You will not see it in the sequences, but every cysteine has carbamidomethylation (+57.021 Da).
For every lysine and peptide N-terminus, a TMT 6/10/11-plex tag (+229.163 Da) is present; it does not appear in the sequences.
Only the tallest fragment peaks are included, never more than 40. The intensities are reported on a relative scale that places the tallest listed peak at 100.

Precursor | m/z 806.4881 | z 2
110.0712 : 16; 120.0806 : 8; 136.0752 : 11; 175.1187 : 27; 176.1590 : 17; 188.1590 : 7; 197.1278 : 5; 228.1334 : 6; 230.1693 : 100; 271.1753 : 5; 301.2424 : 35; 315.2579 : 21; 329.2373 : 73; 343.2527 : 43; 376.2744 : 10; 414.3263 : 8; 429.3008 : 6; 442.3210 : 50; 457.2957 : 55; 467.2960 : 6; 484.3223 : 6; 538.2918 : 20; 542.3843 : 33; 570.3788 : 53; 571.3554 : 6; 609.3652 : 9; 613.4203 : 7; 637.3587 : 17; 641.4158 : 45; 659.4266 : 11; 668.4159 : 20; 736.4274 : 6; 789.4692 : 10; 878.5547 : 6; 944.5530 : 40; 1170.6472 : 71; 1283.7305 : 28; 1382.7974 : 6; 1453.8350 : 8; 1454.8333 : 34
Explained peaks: 175.1187 [y1 +R] | 484.3223 [y4 +PVL] | 571.3554 [y5 +S] | 944.5530 [y8 +PLY] | 1170.6472 [y10 +PE] | 1283.7305 [y11 +L] | 329.2373 [b1 +V] | 442.3210 [b2 +L] | 668.4159 [b4 +PE] | 878.5547 [b6 +PL] | 271.1753 [y2-NH3] | 467.2960 [y4-NH3] | 301.2424 [a1] | 414.3263 [a2] | 197.1278 [internal PV] | 136.0752 [Y immonium] | 230.1693 [tag ion]
Leading candidate: VLPEPLYSPVLR (firm, 99%)
Formula: C74[13C]4H127N16[15N]O19
Matched intensity: 52%
Backbone bonds with an ion: 7 of 11
Organism: Nematostella vectensis
Cleavage: one end was not made by the enzyme

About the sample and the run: Taxonomy: Nematostella vectensis. Conditions of this sample: material: decellularized mesoglea (extracellular matrix). Enzymatic digestion was performed using trypsin. MS used: Q Exactive.